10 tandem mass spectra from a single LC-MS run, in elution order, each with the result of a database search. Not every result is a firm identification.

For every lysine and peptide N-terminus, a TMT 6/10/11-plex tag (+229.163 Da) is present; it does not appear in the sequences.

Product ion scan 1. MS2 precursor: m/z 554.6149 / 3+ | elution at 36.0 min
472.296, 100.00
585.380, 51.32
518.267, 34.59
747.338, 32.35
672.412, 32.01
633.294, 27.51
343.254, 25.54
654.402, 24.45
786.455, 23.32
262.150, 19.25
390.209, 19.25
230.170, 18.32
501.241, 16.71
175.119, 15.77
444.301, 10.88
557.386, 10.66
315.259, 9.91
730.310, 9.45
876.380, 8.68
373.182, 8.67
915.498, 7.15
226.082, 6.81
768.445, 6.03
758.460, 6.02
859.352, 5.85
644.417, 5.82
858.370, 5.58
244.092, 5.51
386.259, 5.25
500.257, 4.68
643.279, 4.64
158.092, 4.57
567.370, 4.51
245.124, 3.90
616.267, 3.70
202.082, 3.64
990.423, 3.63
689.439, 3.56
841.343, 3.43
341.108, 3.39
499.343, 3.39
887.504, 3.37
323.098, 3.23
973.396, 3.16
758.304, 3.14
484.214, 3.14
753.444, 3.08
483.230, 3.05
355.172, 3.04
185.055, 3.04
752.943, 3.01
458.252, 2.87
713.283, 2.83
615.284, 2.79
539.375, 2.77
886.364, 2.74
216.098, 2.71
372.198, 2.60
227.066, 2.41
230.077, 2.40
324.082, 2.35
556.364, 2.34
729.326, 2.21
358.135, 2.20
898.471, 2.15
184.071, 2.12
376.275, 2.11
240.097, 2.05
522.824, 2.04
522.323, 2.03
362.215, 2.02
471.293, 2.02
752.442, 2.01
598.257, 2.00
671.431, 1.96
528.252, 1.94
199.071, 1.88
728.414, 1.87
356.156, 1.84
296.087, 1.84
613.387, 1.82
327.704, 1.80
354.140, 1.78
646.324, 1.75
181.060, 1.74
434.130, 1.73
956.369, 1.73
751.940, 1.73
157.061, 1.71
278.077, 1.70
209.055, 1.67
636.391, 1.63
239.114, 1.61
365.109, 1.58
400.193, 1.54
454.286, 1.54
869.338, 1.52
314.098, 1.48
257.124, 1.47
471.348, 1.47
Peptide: IELSNENDQQSR
ID confidence: 99%
Other possibilities: none in contention
Bond coverage: 11 of 11 | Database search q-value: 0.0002
Annotated peaks:
158.092 y1-NH3
175.119 y1
184.071 int. SN-H2O
202.082 int. SN
216.098 int. QS
226.082 int. NE-H2O
230.077 int. ND
230.170 tag ion
244.092 int. NE
245.124 y2-NH3
257.124 int. QQ
262.150 y2
315.259 a1
343.254 b1
358.135 int. NEN
372.198 y3-H2O
373.182 y3-NH3
390.209 y3
444.301 a2
454.286 b2-H2O
472.296 b2
500.257 y4-H2O
501.241 y4-NH3
518.267 y4
557.386 a3
567.370 b3-H2O
585.380 b3
615.284 y5-H2O
616.267 y5-NH3
633.294 y5
644.417 a4
654.402 b4-H2O
672.412 b4
729.326 y6-H2O
730.310 y6-NH3
747.338 y6
758.460 a5
768.445 b5-H2O
786.455 b5
858.370 y7-H2O
859.352 y7-NH3
876.380 y7
887.504 a6
898.471 b6-NH3
915.498 b6
973.396 y8-NH3
990.423 y8

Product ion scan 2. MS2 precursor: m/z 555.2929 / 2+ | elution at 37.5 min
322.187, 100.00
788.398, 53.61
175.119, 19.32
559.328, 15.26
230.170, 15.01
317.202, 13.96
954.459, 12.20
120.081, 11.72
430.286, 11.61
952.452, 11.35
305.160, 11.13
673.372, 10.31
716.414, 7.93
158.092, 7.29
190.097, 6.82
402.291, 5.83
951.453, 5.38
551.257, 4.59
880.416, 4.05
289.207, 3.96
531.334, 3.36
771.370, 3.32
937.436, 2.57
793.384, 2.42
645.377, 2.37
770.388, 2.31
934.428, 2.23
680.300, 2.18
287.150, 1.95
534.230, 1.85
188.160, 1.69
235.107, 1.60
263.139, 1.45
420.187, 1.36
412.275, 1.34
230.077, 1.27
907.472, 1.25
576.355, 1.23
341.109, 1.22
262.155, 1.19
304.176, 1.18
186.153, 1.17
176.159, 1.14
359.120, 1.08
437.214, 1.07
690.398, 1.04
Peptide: SIENDFR
ID confidence: 80%
Other possibilities: SLENDFR, 20%
The I/L forms fit the peaks equally well.
Annotated peaks under the best match:
120.081 immonium F
158.092 y1-NH3
175.119 y1
230.077 int. ND
230.170 tag ion
289.207 a1
304.176 y2-H2O
305.160 y2-NH3
317.202 b1
322.187 y2
341.109 int. END-H2O
359.120 int. END
402.291 a2
412.275 b2-H2O
420.187 y3-NH3
430.286 b2
437.214 y3
531.334 a3
534.230 y4-NH3
551.257 y4
559.328 b3
645.377 a4
673.372 b4
680.300 y5
770.388 b5-H2O
771.370 b5-NH3
788.398 b5
793.384 y6

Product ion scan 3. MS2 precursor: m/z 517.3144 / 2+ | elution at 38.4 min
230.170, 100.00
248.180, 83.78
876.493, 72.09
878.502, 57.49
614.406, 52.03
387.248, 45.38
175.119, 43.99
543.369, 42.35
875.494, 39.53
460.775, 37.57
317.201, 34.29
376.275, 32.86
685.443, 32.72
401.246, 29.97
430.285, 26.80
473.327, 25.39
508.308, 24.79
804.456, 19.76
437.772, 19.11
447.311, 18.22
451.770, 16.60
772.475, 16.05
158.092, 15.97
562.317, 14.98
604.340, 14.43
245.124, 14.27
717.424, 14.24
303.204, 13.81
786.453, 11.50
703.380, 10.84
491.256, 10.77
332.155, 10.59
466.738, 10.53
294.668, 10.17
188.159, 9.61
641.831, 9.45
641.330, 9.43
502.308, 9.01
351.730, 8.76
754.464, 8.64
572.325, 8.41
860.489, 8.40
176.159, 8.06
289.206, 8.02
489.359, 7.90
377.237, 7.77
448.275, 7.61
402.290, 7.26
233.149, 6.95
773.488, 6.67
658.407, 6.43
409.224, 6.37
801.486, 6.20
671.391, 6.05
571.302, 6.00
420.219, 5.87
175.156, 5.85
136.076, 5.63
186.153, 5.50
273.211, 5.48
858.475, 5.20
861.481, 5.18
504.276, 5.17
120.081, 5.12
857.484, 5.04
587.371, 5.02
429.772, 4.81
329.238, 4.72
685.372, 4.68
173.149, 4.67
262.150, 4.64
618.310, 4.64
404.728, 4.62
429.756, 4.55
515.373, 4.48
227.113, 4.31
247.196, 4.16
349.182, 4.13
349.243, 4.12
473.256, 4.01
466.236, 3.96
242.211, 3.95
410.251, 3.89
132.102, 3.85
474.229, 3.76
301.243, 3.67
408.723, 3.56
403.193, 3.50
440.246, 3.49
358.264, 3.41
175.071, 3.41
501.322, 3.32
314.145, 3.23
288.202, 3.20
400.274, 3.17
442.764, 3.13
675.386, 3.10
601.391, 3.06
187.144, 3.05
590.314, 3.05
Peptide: SLLAASSR
ID confidence: 99%
Other possibilities: none in contention
Bond coverage: 7 of 7 | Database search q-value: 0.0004
Annotated peaks:
158.092 y1-NH3
175.119 y1
230.170 tag ion
245.124 y2-NH3
262.150 y2
289.206 a1
317.201 b1
332.155 y3-NH3
349.182 y3
402.290 a2
403.193 y4-NH3
420.219 y4
430.285 b2
474.229 y5-NH3
491.256 y5
508.308 precursor-H2O^2+
515.373 a3
543.369 b3
604.340 y6
614.406 b4
685.443 b5
717.424 y7
754.464 b6-H2O
772.475 b6

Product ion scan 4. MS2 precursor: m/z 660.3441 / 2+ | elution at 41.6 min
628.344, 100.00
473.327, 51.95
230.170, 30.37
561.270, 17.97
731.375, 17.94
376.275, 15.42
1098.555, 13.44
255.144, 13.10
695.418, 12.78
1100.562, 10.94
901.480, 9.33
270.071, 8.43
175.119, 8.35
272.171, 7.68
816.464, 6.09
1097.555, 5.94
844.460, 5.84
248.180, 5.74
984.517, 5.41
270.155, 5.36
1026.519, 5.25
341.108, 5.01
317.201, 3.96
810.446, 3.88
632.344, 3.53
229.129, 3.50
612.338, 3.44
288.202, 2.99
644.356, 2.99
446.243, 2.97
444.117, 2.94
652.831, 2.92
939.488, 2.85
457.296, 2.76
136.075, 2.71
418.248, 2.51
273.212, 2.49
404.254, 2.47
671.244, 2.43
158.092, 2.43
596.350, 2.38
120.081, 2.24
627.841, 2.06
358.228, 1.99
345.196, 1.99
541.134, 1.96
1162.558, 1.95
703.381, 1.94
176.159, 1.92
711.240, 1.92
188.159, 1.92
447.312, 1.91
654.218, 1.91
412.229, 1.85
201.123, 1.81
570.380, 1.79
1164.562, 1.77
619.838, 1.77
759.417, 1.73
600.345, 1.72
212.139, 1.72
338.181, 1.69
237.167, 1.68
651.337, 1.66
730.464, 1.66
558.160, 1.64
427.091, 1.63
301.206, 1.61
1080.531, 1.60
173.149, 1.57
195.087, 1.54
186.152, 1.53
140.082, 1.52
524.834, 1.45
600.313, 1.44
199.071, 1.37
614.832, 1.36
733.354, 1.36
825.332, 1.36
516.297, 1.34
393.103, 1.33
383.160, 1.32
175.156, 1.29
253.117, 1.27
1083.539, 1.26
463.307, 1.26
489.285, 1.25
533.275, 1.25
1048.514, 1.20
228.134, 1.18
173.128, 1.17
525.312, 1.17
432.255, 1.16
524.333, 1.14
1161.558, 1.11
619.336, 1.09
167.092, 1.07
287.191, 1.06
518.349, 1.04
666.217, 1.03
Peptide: SEDVAIGM[Oxidation]PR
ID confidence: 99%
Other possibilities: none in contention
Bond coverage: 8 of 9 | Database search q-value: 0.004
Annotated peaks:
158.092 y1-NH3
175.119 y1
230.170 tag ion
255.144 y2-NH3
272.171 y2
317.201 b1
412.229 y4-CH4SO
418.248 a2
446.243 b2
525.312 y5-CH4SO
533.275 a3
561.270 b3
596.350 y6-CH4SO
628.344 precursor-CH4SO^2+
651.337 precursor-H2O^2+
695.418 y7-CH4SO
703.381 a5
731.375 b5
759.417 y7
810.446 y8-CH4SO
816.464 a6
844.460 b6
901.480 b7
939.488 y9-CH4SO
984.517 b8-CH4SO
1048.514 b8

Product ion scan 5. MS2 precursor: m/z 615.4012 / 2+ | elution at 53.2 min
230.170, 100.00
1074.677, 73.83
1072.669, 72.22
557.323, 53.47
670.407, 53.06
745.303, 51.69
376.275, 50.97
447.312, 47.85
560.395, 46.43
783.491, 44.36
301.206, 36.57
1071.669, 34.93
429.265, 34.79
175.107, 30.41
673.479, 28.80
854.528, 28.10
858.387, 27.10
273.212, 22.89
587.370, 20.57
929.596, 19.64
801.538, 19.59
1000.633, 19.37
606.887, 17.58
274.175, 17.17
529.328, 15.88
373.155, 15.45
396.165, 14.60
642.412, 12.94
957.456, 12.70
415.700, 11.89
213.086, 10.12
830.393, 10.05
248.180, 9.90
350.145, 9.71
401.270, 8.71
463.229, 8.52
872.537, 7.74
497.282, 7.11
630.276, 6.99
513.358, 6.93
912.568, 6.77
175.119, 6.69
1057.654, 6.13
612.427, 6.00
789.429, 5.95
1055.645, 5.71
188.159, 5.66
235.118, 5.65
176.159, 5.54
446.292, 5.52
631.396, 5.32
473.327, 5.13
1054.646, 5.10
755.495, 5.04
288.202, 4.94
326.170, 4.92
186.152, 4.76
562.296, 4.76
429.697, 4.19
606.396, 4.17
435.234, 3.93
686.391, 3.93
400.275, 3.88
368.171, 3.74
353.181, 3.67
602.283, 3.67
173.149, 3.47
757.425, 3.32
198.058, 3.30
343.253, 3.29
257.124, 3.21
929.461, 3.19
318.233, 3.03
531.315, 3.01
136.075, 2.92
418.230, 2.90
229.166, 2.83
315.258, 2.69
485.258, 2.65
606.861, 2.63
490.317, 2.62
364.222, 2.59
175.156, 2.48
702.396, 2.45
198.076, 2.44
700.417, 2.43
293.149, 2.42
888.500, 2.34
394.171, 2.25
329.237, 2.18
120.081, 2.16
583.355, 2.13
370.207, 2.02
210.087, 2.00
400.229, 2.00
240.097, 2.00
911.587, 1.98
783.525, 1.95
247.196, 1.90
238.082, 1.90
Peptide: AQQLLAK
ID confidence: 85%
Other possibilities: AQQLIAK, 10%
The I/L forms fit the peaks equally well.
Bond coverage: 6 of 6 | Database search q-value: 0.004
Annotated peaks under the best match:
230.170 tag ion
257.124 int. QQ
273.212 a1
301.206 b1
370.207 int. QQL
376.275 y1
401.270 y5^2+
429.265 b2
447.312 y2
529.328 a3
557.323 b3
560.395 y3
606.396 precursor-H2O^2+
606.887 precursor-NH3^2+
642.412 a4
670.407 b4
673.479 y4
755.495 a5
783.491 b5
801.538 y5
854.528 b6
912.568 y6-NH3
929.596 y6

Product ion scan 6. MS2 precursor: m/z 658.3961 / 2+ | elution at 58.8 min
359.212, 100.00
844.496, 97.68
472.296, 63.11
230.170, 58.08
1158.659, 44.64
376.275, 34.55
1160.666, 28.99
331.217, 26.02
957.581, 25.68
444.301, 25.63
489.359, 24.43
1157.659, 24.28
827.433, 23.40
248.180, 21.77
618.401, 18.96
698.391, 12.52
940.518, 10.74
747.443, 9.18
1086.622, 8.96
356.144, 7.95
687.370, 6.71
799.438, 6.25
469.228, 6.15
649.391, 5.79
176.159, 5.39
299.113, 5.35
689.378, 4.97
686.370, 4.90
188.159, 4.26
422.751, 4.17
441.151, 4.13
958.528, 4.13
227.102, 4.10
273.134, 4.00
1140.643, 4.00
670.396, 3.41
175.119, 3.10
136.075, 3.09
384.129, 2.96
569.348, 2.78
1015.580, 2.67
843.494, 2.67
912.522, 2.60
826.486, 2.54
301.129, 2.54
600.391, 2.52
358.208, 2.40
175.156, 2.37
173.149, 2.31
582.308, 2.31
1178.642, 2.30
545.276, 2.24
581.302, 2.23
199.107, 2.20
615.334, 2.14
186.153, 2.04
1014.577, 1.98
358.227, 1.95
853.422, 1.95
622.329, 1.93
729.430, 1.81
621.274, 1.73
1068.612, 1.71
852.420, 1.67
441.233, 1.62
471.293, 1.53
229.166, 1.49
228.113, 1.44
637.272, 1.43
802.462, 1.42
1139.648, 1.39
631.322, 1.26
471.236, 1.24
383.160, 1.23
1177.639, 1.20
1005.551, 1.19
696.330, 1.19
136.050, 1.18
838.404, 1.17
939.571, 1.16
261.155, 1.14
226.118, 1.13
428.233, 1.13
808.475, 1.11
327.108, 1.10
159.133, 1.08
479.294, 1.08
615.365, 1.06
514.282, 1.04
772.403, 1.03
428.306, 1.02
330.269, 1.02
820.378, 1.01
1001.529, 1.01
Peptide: ELPEELK
ID confidence: 99%
Other possibilities: none in contention
Bond coverage: 6 of 6 | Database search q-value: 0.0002
Annotated peaks:
199.107 int. PE-CO
227.102 int. PE
230.170 tag ion
331.217 a1
356.144 int. PEE
359.212 b1
376.275 y1
422.751 y5^2+
444.301 a2
469.228 int. LPEE
472.296 b2
479.294 y6^2+
489.359 y2
569.348 b3
600.391 y3-H2O
618.401 y3
649.391 precursor-H2O^2+
670.396 a4
698.391 b4
729.430 y4-H2O
747.443 y4
799.438 a5
826.486 y5-H2O
827.433 b5
844.496 y5
912.522 a6
939.571 y6-H2O
940.518 b6
957.581 y6
Likely interfering peptide: M[Oxidation]DEPTVTVGVDGSVYR/3 at m/z 657.33, with y1 175.119, y5 581.302, b3 621.274, y6 696.330, y8 852.420

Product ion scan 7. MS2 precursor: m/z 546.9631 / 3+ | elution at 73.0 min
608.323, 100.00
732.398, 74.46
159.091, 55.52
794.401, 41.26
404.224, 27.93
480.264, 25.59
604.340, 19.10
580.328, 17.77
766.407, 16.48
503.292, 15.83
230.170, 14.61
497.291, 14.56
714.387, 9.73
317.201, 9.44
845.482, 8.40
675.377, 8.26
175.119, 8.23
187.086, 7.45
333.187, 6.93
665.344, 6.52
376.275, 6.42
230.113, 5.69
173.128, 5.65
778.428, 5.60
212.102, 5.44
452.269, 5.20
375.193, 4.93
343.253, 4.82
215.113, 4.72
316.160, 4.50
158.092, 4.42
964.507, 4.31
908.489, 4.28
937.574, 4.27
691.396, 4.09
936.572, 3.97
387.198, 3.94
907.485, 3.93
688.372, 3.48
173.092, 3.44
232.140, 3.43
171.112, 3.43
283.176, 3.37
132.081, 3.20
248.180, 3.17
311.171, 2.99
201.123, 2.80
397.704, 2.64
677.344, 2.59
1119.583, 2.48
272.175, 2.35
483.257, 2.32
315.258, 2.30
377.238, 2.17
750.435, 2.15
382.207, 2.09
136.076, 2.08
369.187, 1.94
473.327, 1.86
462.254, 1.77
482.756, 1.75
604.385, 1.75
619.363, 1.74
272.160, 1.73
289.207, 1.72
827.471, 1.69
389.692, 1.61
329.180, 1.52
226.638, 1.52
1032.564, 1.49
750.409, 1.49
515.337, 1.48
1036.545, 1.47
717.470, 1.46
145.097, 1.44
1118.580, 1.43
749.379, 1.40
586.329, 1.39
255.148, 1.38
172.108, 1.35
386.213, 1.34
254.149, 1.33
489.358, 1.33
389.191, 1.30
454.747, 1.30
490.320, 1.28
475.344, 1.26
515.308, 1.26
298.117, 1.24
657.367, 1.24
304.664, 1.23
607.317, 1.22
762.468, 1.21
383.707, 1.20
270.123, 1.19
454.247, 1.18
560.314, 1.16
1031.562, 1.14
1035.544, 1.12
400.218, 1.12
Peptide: SYQWLGATVATGR
ID confidence: 99%
Other possibilities: none in contention
Bond coverage: 12 of 12 | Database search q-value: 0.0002
Annotated peaks:
136.076 immonium Y
145.097 int. AT-CO
158.092 y1-NH3
159.091 immonium W
171.112 int. LG
173.092 int. AT
173.128 int. TV-CO
175.119 y1
201.123 int. TV
212.102 int. GAT-H2O
215.113 y2-NH3
230.113 int. GAT
230.170 tag ion
232.140 y2
254.149 int. ATV-H2O
272.160 int. ATV
289.207 a1
316.160 y3-NH3
317.201 b1
329.180 int. GATV
333.187 y3
386.213 y4-H2O
387.198 y4-NH3
404.224 y4
452.269 a2
462.254 b2-H2O
480.264 b2
503.292 y5
580.328 a3
586.329 y6-H2O
604.340 y6
608.323 b3
657.367 y7-H2O
675.377 y7
714.387 y8-H2O
732.398 y8
766.407 a4
794.401 b4
827.471 y9-H2O
845.482 y9
907.485 b5
908.489 b5 iso1
964.507 b6
1031.562 y10
1035.544 b7
1118.580 b8-H2O

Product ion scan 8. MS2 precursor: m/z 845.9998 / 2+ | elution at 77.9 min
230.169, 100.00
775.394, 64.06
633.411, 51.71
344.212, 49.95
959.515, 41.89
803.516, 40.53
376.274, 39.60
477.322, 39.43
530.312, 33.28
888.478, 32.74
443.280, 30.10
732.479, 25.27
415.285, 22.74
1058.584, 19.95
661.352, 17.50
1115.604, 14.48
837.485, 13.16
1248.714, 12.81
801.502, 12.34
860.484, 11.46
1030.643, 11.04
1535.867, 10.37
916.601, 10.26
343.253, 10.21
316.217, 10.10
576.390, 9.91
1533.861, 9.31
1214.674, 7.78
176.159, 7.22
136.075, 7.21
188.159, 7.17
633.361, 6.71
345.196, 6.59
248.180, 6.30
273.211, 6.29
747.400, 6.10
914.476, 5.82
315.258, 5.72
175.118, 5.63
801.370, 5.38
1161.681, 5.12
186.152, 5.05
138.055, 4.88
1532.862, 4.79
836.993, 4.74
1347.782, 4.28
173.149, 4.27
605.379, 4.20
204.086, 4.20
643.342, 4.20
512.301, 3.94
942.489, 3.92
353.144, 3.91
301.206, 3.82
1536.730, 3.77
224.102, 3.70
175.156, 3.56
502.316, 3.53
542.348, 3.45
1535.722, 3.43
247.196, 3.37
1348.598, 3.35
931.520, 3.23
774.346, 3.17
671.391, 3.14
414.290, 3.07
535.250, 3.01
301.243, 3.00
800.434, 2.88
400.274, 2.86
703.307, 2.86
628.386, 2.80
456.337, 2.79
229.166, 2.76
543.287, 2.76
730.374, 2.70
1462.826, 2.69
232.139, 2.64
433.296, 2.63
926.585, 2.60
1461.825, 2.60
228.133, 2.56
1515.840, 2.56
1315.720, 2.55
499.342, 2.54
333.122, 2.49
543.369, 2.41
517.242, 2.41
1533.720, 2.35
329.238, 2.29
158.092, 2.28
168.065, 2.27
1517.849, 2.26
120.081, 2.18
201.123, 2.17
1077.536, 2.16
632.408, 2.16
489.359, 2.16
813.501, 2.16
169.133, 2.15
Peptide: NVSMNIAVGVTK
ID confidence: 99%
Other possibilities: none in contention
Bond coverage: 11 of 11 | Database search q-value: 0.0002
Annotated peaks:
201.123 int. VT
228.133 int. NI
230.169 tag ion
316.217 a1
333.122 int. SMN
344.212 b1
376.274 y1
415.285 a2
443.280 b2
477.322 y2
502.316 a3
512.301 b3-H2O
530.312 b3
576.390 y3
633.361 a4
633.411 y4
643.342 b4-H2O
661.352 b4
732.479 y5
747.400 a5
775.394 b5
803.516 y6
836.993 precursor-H2O^2+
837.485 precursor-NH3^2+
860.484 a6
888.478 b6
916.601 y7
931.520 a7
942.489 b7-NH3
959.515 b7
1030.643 y8
1058.584 b8
1115.604 b9
1161.681 y9
1214.674 b10
1248.714 y10
1315.720 b11
1347.782 y11

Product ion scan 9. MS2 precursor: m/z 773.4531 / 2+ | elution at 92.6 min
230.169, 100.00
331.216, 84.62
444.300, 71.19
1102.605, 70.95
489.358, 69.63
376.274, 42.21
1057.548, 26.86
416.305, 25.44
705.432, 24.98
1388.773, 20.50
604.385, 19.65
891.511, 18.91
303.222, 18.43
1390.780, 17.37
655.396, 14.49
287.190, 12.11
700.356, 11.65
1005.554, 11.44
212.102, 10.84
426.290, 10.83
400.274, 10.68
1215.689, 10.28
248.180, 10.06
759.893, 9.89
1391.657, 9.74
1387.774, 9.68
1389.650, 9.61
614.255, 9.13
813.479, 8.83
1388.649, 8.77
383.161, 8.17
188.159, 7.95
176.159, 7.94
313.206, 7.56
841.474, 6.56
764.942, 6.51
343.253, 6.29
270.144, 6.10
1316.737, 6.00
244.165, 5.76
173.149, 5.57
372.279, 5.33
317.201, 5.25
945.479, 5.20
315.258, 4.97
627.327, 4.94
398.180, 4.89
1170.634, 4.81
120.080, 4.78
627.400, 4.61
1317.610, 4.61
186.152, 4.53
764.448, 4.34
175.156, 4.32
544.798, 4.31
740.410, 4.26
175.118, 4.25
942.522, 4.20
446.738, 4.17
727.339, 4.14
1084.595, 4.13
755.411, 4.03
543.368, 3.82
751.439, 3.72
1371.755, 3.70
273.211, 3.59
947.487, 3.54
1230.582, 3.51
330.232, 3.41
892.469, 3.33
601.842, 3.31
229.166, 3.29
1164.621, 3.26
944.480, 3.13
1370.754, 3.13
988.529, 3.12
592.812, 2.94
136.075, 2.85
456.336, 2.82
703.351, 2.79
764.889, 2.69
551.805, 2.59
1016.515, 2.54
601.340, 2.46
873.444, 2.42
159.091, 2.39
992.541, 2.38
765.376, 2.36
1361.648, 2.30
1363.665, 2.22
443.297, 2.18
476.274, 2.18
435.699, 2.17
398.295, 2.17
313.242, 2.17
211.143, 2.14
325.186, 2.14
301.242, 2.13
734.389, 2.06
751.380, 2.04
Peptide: TLPNWTDLK
ID confidence: 99%
Other possibilities: none in contention
Bond coverage: 8 of 8 | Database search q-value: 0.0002
Annotated peaks:
159.091 immonium W
211.143 int. LP
212.102 int. PN
230.169 tag ion
303.222 a1
325.186 int. LPN
331.216 b1
376.274 y1
398.180 int. PNW
416.305 a2
426.290 b2-H2O
444.300 b2
489.358 y2
551.805 y7^2+
604.385 y3
614.255 int. PNWTD
627.400 a4
655.396 b4
705.432 y4
727.339 int. PNWTDL
764.448 precursor-H2O^2+
764.942 precursor-NH3^2+
813.479 a5
841.474 b5
891.511 y5
942.522 b6
988.529 y6-NH3
1005.554 y6
1057.548 b7
1084.595 y7-H2O
1102.605 y7
1170.634 b8
1215.689 y8

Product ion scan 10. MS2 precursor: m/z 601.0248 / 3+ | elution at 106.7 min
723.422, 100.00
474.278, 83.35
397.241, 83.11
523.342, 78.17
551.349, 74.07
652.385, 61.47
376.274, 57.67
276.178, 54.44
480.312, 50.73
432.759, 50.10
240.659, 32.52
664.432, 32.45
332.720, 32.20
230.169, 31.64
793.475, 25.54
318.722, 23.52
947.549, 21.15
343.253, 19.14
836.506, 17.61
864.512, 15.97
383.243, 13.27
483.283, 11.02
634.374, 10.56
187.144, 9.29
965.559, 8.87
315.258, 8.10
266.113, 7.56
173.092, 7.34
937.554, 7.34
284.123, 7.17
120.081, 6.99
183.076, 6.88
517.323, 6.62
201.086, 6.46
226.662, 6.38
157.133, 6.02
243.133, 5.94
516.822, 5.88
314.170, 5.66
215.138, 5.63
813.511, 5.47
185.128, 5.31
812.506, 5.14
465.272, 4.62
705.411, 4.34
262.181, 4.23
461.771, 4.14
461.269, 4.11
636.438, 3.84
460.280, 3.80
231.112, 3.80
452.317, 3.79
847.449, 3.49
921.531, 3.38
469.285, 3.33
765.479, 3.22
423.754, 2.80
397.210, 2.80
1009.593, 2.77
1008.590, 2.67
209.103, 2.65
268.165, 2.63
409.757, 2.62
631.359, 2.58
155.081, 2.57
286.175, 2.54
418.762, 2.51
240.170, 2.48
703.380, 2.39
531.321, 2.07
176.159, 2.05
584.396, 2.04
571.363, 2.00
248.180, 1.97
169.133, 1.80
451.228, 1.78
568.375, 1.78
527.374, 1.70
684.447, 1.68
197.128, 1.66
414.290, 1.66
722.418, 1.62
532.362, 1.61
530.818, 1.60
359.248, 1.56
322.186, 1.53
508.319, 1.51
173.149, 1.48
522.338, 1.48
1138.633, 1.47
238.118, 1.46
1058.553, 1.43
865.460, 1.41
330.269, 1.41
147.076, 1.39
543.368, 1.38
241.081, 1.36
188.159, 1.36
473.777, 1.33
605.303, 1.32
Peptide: IHALEATIAEFK
ID confidence: 99%
Other possibilities: none in contention
Bond coverage: 11 of 11 | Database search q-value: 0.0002
Annotated peaks:
120.081 immonium F
155.081 int. AT-H2O
157.133 int. AL-CO
173.092 int. AT
183.076 int. EA-H2O
185.128 int. AL
187.144 int. TI-CO
197.128 int. TI-H2O
201.086 int. EA
209.103 int. HA
215.138 int. TI
230.169 tag ion
240.659 b2^2+
243.133 int. LE
268.165 int. ATI-H2O
276.178 b3^2+
286.175 int. ATI
314.170 int. ALE
315.258 a1
322.186 int. HAL
332.720 b4^2+
343.253 b1
359.248 y1-NH3
376.274 y1
397.241 b5^2+
423.754 b6-H2O^2+
432.759 b6^2+
451.228 int. HALE
452.317 a2
474.278 b7-H2O^2+
480.312 b2
483.283 b7^2+
523.342 y2
530.818 b8-H2O^2+
531.321 b8-H2O^2+ iso1
551.349 b3
634.374 y3-H2O
636.438 a4
652.385 y3
664.432 b4
705.411 y4-H2O
723.422 y4
765.479 a5
793.475 b5
836.506 y5
864.512 b6
937.554 y6
947.549 b7-H2O
965.559 b7
1008.590 y7
1009.593 y7 iso1

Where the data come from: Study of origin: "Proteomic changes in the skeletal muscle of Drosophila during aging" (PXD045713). The sample was taken from Drosophila melanogaster. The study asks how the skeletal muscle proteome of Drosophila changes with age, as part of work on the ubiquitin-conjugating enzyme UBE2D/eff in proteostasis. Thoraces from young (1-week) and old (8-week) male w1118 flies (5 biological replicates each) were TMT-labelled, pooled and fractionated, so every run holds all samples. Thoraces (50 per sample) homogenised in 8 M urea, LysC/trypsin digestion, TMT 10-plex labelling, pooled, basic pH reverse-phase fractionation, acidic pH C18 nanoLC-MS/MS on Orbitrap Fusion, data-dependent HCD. Sample details: run type: fraction series; strain: w1118; material: thorax (skeletal muscle), male; mixed conditions: age 1 week and 8 weeks; fraction: 5. The digesting enzyme was trypsin. How were the spectra acquired? On Orbitrap Fusion, using HCD.